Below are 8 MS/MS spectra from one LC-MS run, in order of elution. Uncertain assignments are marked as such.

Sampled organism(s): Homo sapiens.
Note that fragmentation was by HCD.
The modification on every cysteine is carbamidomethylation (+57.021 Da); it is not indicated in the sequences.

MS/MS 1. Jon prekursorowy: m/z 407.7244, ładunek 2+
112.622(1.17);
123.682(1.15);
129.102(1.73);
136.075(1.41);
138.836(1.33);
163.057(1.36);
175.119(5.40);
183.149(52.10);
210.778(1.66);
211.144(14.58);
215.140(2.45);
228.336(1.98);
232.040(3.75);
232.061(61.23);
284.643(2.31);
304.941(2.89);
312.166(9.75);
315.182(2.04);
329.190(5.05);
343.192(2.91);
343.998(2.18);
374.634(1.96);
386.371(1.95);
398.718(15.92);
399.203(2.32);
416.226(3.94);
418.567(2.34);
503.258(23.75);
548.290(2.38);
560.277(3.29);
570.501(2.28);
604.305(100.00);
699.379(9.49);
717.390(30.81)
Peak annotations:
175.12	y1 +R
329.19	y3 +PG
416.23	y4 +S
503.26	y5 +S
604.31	y6 +T
717.39	y7 +L
211.14	b2 +PL
312.17	y3-NH3
399.20	y4-NH3
699.38	y7-H2O
183.15	a2
398.72	precursor-H2O++
215.14	LT internal
Sequences that fit:
  PLTSSPGR	0.99
Species: Homo sapiens; Measured neutral mass: 813.434 Da

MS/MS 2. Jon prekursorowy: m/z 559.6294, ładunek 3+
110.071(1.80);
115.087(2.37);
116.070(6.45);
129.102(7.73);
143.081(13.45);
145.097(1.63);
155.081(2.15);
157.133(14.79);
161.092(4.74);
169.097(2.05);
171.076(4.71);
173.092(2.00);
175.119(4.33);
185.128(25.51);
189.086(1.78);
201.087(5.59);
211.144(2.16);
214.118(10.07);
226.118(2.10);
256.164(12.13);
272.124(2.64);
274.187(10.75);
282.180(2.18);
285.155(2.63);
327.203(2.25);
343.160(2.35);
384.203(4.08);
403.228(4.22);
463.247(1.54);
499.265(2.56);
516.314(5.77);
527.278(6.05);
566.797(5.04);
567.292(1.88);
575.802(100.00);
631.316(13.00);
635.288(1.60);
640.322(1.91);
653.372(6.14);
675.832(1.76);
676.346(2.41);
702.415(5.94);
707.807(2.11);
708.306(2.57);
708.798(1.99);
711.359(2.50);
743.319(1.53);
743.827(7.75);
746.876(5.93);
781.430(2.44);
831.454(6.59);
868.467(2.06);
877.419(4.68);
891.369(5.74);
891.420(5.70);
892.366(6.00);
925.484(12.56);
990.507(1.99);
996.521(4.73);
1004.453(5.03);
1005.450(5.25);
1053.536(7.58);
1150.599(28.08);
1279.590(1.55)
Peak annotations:
175.12	y1 +R
274.19	y2 +V
403.23	y3 +E
516.31	y4 +L
653.37	y5 +H
781.43	y6 +Q
868.47	y7 +S
925.48	y8 +G
463.25	y8++
996.52	y9 +A
1053.54	y10 +G
1150.60	y11 +P
575.80	y11++
640.32	y12++ +E
675.83	y13++ +A
711.36	y14++ +A
746.88	y15++ +A
185.13	b2 +LA
256.16	b3 +A
327.20	b4 +A
527.28	b6 +AE
566.80	y11-H2O++
567.29	y11-NH3++
631.32	y12-H2O++
157.13	a2
115.09	AA-CO internal
143.08	AA internal
155.08	PG internal
173.09	AE-CO internal
201.09	AE internal
214.12	AAA internal
226.12	PGA internal
272.12	AAE internal
285.16	AAAA internal
343.16	AAAE internal
110.07	imm H
Sequences that fit:
  LAAAAEPGAGSQHLEVR	0.99
Species: Homo sapiens; Measured neutral mass: 1675.866 Da

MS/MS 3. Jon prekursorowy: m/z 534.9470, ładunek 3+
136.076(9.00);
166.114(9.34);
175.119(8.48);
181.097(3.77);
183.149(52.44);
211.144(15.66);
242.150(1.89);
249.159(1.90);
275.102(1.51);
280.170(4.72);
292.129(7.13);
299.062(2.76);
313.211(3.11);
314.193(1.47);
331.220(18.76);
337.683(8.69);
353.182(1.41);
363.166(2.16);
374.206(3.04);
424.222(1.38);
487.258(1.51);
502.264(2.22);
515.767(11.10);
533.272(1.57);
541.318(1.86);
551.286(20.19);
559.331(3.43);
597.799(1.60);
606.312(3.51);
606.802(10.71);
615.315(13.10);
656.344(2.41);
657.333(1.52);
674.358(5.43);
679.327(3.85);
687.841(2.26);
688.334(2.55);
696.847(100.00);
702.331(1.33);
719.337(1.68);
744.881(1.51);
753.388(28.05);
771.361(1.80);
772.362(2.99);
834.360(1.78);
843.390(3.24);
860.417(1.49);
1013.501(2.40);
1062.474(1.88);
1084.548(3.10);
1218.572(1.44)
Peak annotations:
175.12	y1 +R
331.22	y2 +R
166.11	y2++
559.33	y4 +ID
280.17	y4++
674.36	y5 +D
337.68	y5++
860.42	y7 +AD
487.26	y8++ +L
515.77	y9++ +G
551.29	y10++ +A
615.32	y11++ +Q
696.85	y12++ +Y
753.39	y13++ +I
211.14	b2 +PI
374.21	b3 +Y
502.26	b4 +Q
313.21	y2-H2O
314.19	y2-NH3
541.32	y4-H2O
656.34	y5-H2O
657.33	y5-NH3
772.36	y6-NH3
843.39	y7-NH3
1013.50	y9-NH3
1084.55	y10-NH3
606.31	y11-H2O++
606.80	y11-NH3++
687.84	y12-H2O++
688.33	y12-NH3++
744.88	y13-NH3++
183.15	a2
242.15	AGL internal
292.13	YQ internal
363.17	YQA internal
136.08	imm Y
Sequences that fit:
  PIYQAGLADDIDRR	0.99
Species: Homo sapiens; Measured neutral mass: 1601.819 Da

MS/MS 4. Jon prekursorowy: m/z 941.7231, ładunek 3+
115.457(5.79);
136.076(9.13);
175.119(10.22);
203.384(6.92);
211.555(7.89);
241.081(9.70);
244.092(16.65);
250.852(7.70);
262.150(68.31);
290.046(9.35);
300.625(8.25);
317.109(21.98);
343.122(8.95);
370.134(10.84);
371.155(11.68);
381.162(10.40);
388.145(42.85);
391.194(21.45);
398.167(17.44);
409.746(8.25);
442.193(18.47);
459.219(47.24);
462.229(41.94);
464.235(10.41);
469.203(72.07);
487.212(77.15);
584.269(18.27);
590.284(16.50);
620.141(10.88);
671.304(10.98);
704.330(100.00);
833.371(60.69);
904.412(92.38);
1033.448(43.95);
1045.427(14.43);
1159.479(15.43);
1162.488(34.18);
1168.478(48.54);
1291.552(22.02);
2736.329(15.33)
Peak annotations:
175.12	y1 +R
262.15	y2 +S
391.19	y3 +E
462.23	y4 +A
590.28	y5 +Q
704.33	y6 +N
833.37	y7 +E
904.41	y8 +A
1033.45	y9 +E
1162.49	y10 +E
1291.55	y11 +E
1168.48	y21++
317.11	b4
388.15	b5 +A
487.21	b6 +V
584.27	b7 +P
671.30	b8 +S
1159.48	y21-H2O++
370.13	b5-H2O
469.20	b6-H2O
459.22	a6
244.09	NE internal
Sequences that fit:
  GSGDAVPSGNEVSENMEEEAENQAESR as its M+1 isotope	0.45
  GSGDAVPSGN(deam)EVSENMEEEAENQAESR	0.25
  GSGDAVPSGNEVSEN(deam)MEEEAENQAESR	0.20
Species: Homo sapiens; Measured neutral mass: 2822.147 Da (M+1 peak)

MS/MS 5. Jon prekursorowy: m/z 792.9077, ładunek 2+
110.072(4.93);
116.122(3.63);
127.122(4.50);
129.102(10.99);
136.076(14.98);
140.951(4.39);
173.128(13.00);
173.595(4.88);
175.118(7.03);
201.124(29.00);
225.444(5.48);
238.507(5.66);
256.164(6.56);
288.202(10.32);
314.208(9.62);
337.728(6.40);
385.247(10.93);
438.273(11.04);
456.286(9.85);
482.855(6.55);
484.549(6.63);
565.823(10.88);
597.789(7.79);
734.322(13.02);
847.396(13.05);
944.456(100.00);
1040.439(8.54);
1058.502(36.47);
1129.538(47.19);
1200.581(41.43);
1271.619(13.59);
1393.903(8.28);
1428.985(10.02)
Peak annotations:
175.12	y1 +R
734.32	y6
847.40	y7 +I
944.46	y8 +P
1058.50	y9 +N
1129.54	y10 +A
1200.58	y11 +A
1271.62	y12 +A
201.12	b2 +SI
314.21	b3 +L
385.25	b4 +A
456.29	b5 +A
438.27	b5-H2O
173.13	a2
256.16	LAA internal
110.07	imm H
136.08	imm Y
Sequences that fit:
  SILAAANPISGHYDR	0.99
Species: Homo sapiens; Measured neutral mass: 1583.801 Da

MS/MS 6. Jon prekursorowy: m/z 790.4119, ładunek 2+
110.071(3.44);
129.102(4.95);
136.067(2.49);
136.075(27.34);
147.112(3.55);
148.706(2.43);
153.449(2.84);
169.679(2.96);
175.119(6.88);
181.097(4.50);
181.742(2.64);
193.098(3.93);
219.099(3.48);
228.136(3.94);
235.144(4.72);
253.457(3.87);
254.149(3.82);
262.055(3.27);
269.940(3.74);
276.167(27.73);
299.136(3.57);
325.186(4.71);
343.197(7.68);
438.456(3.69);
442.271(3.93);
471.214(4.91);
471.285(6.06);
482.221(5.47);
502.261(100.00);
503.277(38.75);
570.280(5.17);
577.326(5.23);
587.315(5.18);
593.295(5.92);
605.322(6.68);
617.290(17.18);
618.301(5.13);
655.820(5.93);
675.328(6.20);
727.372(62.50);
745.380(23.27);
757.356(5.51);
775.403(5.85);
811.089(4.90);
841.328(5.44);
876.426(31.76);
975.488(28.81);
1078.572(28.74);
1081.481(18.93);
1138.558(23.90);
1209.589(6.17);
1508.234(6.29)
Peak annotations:
175.12	y1 +R
276.17	y2 +T
502.26	y4 +PE
617.29	y5 +D
745.38	y6 +K
876.43	y7 +M
975.49	y8 +V
1138.56	y9 +Y
1209.59	y10 +A
655.82	y11++ +T
442.27	b5
605.32	b6 +Y
1078.57	b10
727.37	y6-H2O
587.32	b6-H2O
129.10	a2
343.20	GLTA internal
136.08	imm Y
Sequences that fit:
  VGLTAYVMKDPETR	0.99
Species: Homo sapiens; Measured neutral mass: 1578.809 Da

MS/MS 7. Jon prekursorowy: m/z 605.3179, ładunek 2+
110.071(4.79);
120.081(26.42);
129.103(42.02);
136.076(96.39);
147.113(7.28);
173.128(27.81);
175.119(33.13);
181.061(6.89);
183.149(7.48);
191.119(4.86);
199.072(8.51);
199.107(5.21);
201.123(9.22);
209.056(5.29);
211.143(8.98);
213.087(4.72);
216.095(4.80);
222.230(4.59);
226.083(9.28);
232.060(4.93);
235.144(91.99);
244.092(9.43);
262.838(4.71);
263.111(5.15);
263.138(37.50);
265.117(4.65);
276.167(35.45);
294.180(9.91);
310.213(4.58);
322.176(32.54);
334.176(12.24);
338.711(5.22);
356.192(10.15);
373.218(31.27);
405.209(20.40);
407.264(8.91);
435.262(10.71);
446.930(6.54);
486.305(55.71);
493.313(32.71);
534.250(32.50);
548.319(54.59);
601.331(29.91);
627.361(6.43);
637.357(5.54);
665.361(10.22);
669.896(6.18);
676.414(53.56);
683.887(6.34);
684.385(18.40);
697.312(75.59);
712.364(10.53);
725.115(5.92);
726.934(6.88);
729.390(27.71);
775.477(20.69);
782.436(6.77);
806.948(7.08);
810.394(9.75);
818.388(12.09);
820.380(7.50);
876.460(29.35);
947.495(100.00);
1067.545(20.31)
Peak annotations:
175.12	y1 +R
276.17	y2 +T
373.22	y3 +P
486.31	y4 +L
601.33	y5 +D
729.39	y6 +Q
876.46	y7 +F
947.50	y8 +A
263.14	b2 +YV
334.18	b3 +A
356.19	y3-NH3
712.36	y6-NH3
820.38	b7-NH3
235.14	a2
183.15	LP-CO internal
199.11	PT internal
211.14	LP internal
244.09	QD internal
120.08	imm F
136.08	imm Y
Sequences that fit:
  YVAFQDLPTR	0.99
Species: Homo sapiens; Measured neutral mass: 1208.621 Da

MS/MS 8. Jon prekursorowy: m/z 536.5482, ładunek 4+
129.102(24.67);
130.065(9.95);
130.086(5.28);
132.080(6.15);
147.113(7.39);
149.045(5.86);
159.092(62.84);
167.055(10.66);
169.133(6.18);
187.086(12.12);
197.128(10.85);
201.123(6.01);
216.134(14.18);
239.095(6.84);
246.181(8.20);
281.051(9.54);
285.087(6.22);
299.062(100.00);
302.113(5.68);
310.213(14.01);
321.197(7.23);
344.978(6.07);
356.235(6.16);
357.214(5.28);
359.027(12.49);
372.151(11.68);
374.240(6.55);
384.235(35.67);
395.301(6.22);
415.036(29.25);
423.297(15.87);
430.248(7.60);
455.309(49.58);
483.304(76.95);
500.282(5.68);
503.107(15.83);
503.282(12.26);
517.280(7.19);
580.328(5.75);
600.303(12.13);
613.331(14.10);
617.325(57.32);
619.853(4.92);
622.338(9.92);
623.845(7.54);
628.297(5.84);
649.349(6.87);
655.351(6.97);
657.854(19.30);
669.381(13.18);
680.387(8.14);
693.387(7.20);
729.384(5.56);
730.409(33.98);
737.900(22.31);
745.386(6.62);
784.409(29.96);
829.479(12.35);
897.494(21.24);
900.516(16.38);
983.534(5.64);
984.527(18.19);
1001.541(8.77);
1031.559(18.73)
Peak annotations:
147.11	y1 +K
246.18	y2 +V
374.24	y3 +Q
503.28	y4 +E
617.33	y5 +N
730.41	y6 +L
829.48	y7 +V
900.52	y8 +A
1031.56	y9 +M
357.21	b6++
129.10	y1-H2O
130.09	y1-NH3
600.30	y5-NH3
372.15	NEQ internal
Sequences that fit:
  (carb)-KSIEVIENRMAVLNEQVK	0.90
Species: Homo sapiens; Measured neutral mass: 2142.164 Da